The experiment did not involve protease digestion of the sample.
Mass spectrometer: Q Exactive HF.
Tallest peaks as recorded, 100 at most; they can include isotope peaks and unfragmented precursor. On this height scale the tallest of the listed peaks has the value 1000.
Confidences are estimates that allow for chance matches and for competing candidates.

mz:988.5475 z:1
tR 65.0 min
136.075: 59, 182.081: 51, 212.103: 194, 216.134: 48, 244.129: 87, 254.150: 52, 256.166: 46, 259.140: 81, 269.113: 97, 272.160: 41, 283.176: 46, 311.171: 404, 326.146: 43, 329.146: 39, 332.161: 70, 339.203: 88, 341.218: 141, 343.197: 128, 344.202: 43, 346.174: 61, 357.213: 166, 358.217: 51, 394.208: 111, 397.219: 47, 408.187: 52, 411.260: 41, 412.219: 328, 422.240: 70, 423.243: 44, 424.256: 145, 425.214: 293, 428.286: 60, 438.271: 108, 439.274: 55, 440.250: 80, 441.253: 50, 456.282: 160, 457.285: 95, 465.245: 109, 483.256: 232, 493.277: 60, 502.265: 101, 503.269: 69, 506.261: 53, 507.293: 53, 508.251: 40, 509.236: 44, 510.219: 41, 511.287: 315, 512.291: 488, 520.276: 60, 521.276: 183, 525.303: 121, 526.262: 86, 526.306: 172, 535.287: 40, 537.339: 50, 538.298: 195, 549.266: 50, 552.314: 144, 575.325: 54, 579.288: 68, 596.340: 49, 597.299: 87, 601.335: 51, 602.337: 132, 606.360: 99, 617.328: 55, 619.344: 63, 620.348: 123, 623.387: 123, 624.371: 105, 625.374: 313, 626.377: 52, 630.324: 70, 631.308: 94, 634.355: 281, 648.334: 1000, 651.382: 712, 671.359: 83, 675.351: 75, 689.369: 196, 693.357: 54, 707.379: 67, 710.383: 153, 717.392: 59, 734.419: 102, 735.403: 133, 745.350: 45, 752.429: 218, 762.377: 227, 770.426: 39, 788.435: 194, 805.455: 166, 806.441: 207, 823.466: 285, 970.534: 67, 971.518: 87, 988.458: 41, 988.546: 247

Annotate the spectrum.
254.150: internal VTA-H2O, 272.160: internal VTA, 311.171: internal PNV, 326.146: internal NPN, 341.218: b3+, 412.219: internal PNVT, 425.214: internal NPNV, 438.271: b4+, 439.274: b4+ 13C, 483.256: internal PNVTA, 535.287: b5-NH3+, 552.314: b5+, 623.387: a6+, 630.324: y6-H2O+, 631.308: y6-NH3+, 634.355: b6-NH3+, 648.334: y6+, 651.382: b6+, 734.419: b7-H2O+, 735.403: b7-NH3+, 745.350: y7-NH3+, 752.429: b7+, 762.377: y7+, 805.455: b8-H2O+, 806.441: b8-NH3+, 823.466: b8+, 970.534: p-H2O+, 971.518: p-NH3+, 988.546: p+

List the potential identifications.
{"IINPNVTAF": 0.99}